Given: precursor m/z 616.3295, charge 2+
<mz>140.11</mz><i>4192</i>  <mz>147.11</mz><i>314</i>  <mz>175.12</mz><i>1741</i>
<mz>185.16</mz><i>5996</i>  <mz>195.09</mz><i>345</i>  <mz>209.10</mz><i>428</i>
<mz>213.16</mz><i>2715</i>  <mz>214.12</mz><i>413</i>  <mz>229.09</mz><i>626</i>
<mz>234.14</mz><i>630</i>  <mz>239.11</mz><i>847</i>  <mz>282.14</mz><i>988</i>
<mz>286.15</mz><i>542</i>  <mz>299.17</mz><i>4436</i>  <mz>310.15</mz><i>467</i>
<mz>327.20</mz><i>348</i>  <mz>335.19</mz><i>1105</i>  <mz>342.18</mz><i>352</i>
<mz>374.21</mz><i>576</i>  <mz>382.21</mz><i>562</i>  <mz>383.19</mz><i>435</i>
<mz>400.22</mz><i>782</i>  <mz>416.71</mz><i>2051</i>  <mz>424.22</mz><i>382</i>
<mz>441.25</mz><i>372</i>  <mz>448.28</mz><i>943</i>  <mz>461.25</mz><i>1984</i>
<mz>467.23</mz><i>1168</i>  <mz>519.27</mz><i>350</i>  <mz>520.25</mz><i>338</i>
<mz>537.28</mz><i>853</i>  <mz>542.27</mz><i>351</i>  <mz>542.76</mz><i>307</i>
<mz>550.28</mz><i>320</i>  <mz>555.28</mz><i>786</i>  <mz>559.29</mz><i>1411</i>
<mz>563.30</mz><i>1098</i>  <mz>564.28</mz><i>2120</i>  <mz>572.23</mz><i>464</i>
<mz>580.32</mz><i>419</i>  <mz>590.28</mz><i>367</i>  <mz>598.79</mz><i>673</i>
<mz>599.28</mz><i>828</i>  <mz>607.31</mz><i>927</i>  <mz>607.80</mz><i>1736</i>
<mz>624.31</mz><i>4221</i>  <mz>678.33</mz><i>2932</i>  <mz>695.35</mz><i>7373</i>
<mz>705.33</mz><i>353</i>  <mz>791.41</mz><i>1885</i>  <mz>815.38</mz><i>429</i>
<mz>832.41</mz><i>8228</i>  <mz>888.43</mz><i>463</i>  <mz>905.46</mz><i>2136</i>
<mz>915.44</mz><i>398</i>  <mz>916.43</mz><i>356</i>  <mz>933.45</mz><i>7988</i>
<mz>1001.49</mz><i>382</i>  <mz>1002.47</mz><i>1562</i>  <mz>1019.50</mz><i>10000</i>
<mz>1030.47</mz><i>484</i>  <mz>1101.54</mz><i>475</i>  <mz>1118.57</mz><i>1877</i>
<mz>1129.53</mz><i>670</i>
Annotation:
y1 +K	147.11
y2 +S	234.14
y3 +T	335.19
y4 +L	448.28
y5 +D	563.30
y6 +D	678.33
y7 +L	791.41
y8 +N	905.46
y9 +N	1019.50
y10 +V	1118.57
b2 +IV	213.16
b3 +N	327.20
b4 +N	441.25
y8-NH3	888.43
y9-H2O	1001.49
y9-NH3	1002.47
y10-NH3	1101.54
b4-NH3	424.22
a2	185.16
int. NNL	342.18
Best hit: IVNNLDDLTSK - almost certain
Modified residues: none
Precursor error: -0.9 ppm
Bonds covered: 10 of 10
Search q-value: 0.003
Order not shown by the fragments: none

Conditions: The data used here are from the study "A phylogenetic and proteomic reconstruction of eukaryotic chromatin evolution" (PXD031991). Nuclei isolation, acid (HCl or H2SO4) histone extraction, TCA precipitation; propionic anhydride derivatization, trypsin digestion, phenyl isocyanate derivatization; EASY-nLC 1000, 50 cm C18, 90 min gradient, Orbitrap Fusion Lumos, positive DDA with CID and HCD. Sample conditions: organism: Acanthamoeba castellanii; extract: acid-extracted histones. Digested with trypsin. Measured on Orbitrap Fusion Lumos (HCD).